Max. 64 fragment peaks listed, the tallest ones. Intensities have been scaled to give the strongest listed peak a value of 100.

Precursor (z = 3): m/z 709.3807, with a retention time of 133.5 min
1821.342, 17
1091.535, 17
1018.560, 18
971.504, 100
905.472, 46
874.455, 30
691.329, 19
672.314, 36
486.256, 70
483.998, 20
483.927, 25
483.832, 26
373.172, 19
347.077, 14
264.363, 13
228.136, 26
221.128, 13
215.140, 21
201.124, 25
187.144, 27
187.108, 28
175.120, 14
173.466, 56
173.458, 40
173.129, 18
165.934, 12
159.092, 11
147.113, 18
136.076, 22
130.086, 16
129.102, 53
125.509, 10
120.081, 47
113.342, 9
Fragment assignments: y1 +R 175.120 | y7 874.455 | y8^2 +P 486.256 | b2 +TL 215.140 | a2 187.144
Leading candidate: TLSLSGNQLGALPPQLC[Carboxymethyl]SLR [strong]
Modified residues: carboxymethylation on C17
Formula: C91H156N26O30S
Monoisotopic mass: 2125.1201 Da
Precursor mass error: +0.1 ppm
Protein match: Leucine-rich repeat-containing protein 57 (LRRC57, Q8N9N7)
Position in protein: 112-131
Observed mass: 2125.120 Da
Residues whose order the peaks leave open: T1-L2, S3-L12, P14-L19

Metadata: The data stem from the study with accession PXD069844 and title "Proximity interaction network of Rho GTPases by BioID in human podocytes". Sample source (organism): Homo sapiens. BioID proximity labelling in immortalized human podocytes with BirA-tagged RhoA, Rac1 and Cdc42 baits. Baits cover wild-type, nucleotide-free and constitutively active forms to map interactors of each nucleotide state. Conditions of this sample: material: immortalized podocytes, streptavidin pulldown; treatment: BioID bait Rac1; genotype: wild type. Digested with trypsin. The peptides were measured on Orbitrap Fusion.